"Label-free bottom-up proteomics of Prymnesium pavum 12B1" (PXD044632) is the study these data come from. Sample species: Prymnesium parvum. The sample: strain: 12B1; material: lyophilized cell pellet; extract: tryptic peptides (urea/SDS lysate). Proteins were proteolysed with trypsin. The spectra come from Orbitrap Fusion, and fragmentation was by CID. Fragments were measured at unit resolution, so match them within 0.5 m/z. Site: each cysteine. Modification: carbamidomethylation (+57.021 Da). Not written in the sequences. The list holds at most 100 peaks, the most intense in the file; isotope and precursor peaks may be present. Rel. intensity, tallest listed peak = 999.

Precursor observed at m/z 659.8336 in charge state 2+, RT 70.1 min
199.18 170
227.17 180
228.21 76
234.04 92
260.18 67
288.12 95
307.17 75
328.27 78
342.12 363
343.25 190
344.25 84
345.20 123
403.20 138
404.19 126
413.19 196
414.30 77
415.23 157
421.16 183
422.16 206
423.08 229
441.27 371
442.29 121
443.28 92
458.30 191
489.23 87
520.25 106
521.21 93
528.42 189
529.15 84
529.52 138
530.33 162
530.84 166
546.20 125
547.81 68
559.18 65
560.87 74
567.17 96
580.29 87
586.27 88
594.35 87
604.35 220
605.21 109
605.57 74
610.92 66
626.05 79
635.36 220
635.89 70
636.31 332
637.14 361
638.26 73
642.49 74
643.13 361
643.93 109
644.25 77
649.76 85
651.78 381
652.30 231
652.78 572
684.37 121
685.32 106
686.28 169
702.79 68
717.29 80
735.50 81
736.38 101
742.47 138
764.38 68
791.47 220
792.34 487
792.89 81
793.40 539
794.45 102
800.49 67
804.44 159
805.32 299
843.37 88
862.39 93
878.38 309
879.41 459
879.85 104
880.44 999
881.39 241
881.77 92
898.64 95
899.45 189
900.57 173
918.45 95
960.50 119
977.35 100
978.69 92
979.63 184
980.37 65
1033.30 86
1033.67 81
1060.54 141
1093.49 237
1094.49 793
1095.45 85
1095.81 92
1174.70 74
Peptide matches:
#1 LLDVSGVDVNCK: confident
Elemental formula: C55H95N15O20S
Calculated mass: 1317.6599 Da
Mass error: -5.5 ppm
Intensity explained: 29%
Protein match: Ankyrin repeat domain-containing protein (AB1Y20_021219, A0AB34JKX2)
Position in protein: 90-101
Fragment annotation:
199.18,a2
227.17,b2
307.17,y2
342.12,b3
403.20,y3-H2O
413.19,a4
421.16,y3
441.27,b4
442.29,b4 13C
489.23,y9(2+)
520.25,y4
528.42,b5
635.36,y5
651.78,precursor-NH3(2+)
684.37,b7
717.29,y6-NH3
791.47,y7
878.38,y8
880.44,b9-H2O
881.39,b9-H2O 13C
898.64,b9
977.35,y9